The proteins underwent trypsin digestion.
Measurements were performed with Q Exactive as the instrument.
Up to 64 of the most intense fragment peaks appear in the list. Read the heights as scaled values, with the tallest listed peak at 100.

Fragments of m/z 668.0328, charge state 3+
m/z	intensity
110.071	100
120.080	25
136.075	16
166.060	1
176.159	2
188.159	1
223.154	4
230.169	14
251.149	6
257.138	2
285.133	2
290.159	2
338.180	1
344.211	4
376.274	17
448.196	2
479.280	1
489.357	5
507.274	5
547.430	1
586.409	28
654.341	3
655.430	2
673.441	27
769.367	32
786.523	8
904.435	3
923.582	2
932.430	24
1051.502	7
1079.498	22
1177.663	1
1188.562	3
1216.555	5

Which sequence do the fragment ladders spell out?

The precursor ion at m/z 668.0328 carries charge 3+, so its neutral mass is 2001.077 Da.

y series, read from the C-terminus, starting from water plus a proton (19.018):
y1 376.274: +357.256 = K(+229.16)
y2 489.357: +113.083 = L/I
y3 586.409: +97.052 = P
y4 673.441: +87.032 = S
y5 786.523: +113.082 = L/I
y6 923.582: +137.059 = H
Going from the last y ion to the whole peptide (MH+): 1078.50 = a gap, left open

b series, N-terminal end first, starting from the mass of a proton (1.007):
b1 344.211: +343.204 = N with the terminal +229.16
b2 507.274: +163.063 = Y
b3 654.341: +147.067 = F
b4 769.367: +115.026 = D
b5 932.430: +163.063 = Y
b6 1079.498: +147.068 = F
b7 1216.555: +137.057 = H

The peptide assignment is [TMT6plex]-NYFDYFHLSPLK[TMT6plex], for which the calculated mass is 2001.077 Da. The mass differences alone cannot distinguish L from I.

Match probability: 99%
Identified fragments: imm. H 110.071 | imm. F 120.080 | imm. Y 136.075 | internal HL-CO 223.154 | cleaved tag 230.169 | internal HL 251.149 | internal FH-CO 257.138 | internal FH 285.133 | internal HLS 338.180 | b1 344.211 | y1 376.274 | internal YFH 448.196 | a2 479.280 | y2 489.357 | b2 507.274 | y3 586.409 | b3 654.341 | y4-H2O 655.430 | y4 673.441 | b4 769.367 | y5 786.523 | a5 904.435 | y6 923.582 | b5 932.430 | a6 1051.502 | b6 1079.498 | a7 1188.562 | b7 1216.555